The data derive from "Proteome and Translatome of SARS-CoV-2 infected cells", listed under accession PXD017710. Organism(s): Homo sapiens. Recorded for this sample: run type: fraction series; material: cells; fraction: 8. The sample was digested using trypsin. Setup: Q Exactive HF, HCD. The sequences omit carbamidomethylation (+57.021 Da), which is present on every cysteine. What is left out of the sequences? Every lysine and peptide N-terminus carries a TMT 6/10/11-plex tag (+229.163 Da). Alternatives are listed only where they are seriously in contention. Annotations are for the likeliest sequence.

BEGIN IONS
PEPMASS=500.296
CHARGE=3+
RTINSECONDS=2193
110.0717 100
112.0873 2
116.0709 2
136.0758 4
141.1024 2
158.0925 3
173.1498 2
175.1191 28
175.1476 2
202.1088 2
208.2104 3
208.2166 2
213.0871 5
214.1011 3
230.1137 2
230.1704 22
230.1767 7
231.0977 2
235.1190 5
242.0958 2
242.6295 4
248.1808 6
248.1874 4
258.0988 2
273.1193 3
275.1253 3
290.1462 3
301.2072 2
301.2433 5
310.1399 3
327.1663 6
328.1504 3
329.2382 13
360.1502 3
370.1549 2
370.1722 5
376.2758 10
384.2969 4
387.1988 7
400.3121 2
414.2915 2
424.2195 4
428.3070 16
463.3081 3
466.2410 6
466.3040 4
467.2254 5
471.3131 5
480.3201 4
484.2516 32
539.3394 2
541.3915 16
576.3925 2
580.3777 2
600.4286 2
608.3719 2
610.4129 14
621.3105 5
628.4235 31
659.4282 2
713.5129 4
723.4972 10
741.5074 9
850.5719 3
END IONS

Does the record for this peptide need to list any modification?
None.

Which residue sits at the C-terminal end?
R, arginine.

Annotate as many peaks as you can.
y1+ +R = 175.1191, y2+ +D = 290.1462, y3+ +P = 387.1988, y4+ +P = 484.2516, y4++ = 242.6295, y5+ +H = 621.3105, b1+ +V = 329.2382, b2+ +V = 428.3070, b3+ +L = 541.3915, b4+ +S = 628.4235, b5+ +L = 741.5074, y1-NH3+ = 158.0925, y2-NH3+ = 273.1193, y3-NH3+ = 370.1722, y4-H2O+ = 466.2410, y4-NH3+ = 467.2254, b4-H2O+ = 610.4129, b5-H2O+ = 723.4972, a1+ = 301.2433, a2+ = 400.3121, a4+ = 600.4286, a5+ = 713.5129, internal-PD = 213.0871, internal-HP = 235.1190, internal-HH = 275.1253, internal-PPD = 310.1399, Imm-H = 110.0717, Imm-R-NH3 = 112.0873, cleaved tag = 230.1704

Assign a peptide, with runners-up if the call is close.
{"VVLSLHHPPDR": 0.99}

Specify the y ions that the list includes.
y1, y2, y3, y4 and y5.